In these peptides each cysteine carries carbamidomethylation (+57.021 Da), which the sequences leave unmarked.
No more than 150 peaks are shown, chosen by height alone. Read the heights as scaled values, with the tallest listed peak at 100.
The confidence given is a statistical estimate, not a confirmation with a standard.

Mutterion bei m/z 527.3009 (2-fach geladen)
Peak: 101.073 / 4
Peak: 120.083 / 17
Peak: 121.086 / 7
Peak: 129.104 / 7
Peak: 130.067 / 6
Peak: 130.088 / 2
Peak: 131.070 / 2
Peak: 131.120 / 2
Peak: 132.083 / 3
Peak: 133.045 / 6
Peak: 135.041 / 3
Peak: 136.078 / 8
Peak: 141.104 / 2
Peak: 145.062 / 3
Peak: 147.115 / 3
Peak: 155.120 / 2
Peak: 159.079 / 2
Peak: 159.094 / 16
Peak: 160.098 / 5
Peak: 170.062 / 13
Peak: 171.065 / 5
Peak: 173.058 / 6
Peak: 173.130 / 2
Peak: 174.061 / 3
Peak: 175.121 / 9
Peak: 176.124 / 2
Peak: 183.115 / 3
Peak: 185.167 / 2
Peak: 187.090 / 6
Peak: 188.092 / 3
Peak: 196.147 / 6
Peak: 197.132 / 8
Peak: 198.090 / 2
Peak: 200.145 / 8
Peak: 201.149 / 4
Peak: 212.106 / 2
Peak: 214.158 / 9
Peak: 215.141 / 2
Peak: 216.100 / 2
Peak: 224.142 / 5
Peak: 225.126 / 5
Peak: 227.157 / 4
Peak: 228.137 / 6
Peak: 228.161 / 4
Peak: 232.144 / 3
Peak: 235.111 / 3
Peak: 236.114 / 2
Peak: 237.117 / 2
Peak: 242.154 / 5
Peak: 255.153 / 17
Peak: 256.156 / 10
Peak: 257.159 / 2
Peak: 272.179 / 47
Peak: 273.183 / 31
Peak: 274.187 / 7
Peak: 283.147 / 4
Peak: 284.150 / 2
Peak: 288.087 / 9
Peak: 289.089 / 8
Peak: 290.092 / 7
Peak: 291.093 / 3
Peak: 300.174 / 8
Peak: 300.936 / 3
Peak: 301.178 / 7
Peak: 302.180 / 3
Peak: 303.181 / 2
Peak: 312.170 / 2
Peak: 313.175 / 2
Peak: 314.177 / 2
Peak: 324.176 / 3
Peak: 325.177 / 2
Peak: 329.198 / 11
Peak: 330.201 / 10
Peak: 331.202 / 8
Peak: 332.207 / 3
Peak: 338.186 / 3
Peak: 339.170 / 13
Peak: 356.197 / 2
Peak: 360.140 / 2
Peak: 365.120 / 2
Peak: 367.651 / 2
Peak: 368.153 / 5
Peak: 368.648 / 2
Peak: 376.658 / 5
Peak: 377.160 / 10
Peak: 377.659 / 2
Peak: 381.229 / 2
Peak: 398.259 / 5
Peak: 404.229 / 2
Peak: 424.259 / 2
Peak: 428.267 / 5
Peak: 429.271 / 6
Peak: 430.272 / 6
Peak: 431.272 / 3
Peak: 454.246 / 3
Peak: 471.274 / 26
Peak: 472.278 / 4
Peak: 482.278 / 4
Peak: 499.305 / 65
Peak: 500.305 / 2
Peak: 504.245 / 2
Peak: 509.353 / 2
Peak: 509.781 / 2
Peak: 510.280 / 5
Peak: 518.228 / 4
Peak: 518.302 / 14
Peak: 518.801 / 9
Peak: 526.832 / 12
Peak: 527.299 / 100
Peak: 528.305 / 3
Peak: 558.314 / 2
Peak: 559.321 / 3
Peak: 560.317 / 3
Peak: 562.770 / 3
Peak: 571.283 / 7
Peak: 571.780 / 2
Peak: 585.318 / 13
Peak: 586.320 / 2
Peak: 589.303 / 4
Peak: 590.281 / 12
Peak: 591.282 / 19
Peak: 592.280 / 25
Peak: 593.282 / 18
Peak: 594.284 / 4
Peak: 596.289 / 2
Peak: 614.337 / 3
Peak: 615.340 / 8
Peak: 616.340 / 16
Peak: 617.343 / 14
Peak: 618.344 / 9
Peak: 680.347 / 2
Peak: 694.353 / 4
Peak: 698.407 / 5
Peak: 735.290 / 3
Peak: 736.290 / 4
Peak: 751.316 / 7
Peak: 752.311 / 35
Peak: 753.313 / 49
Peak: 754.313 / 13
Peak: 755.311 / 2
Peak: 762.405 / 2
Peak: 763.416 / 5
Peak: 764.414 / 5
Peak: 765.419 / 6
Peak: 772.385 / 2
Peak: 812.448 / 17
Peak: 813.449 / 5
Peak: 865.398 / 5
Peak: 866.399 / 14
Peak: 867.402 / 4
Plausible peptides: {"QLNLNPAQR": 0.99}
Elemental formula: C44H76N16O14
Error: +13.8 ppm
Share of listed intensity explained: 20%
Bonds covered: 5 of 8
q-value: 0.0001
Protein: Ethanolamine carboxysome structural protein, BMC family (eutL, A0A1D2L255)
Species: Brochothrix thermosphacta
Neutral mass: 1052.587 Da
Order taken from the database: Q1-L2, P6-Q8
Fragment annotation: y1 = 175.121; y4 = 471.274; y5 = 585.318; y6 = 698.407; y7 = 812.448; b2 = 242.154; b3 = 356.197; y4-NH3 = 454.246; b2-H2O = 224.142; b2-NH3 = 225.126; b3-H2O = 338.186; b3-NH3 = 339.170; a1 = 101.073; a2 = 214.158; precursor^2 = 527.299; y1+i = 176.124; y4+i = 472.278; y5+i = 586.320; y7+i = 813.449

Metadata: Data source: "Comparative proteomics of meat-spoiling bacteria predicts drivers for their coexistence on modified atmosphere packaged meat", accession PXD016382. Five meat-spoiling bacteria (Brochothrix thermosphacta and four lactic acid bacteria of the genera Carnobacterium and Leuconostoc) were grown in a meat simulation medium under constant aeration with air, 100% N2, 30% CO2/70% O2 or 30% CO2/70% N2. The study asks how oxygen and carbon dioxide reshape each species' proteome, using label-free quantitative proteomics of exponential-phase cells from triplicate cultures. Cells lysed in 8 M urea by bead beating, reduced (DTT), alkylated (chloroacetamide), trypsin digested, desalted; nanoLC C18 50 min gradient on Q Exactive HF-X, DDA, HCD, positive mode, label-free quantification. Conditions of this sample: material: bacterial cells; medium: meat simulation medium; time: exponential growth phase. The protease used was trypsin. Recorded with HCD fragmentation (instrument: Q Exactive HF-X).